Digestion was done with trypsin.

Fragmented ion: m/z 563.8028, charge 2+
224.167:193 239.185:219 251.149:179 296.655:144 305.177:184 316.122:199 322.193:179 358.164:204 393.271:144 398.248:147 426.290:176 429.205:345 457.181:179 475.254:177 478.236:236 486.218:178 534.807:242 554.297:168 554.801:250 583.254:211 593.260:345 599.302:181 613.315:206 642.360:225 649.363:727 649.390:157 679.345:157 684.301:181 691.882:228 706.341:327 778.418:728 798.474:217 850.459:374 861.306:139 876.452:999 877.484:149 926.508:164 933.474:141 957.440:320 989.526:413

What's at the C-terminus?
The residue is lysine (K).

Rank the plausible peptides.
* HLAVLDEAMK 0.99

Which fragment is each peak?
m/z 478.236: y4
m/z 593.260: y5
m/z 706.341: y6
m/z 876.452: y8
m/z 989.526: y9
m/z 251.149: b2
m/z 322.193: b3
m/z 649.363: b6
m/z 778.418: b7
m/z 554.801: p-H2O^2
m/z 358.164: int LDE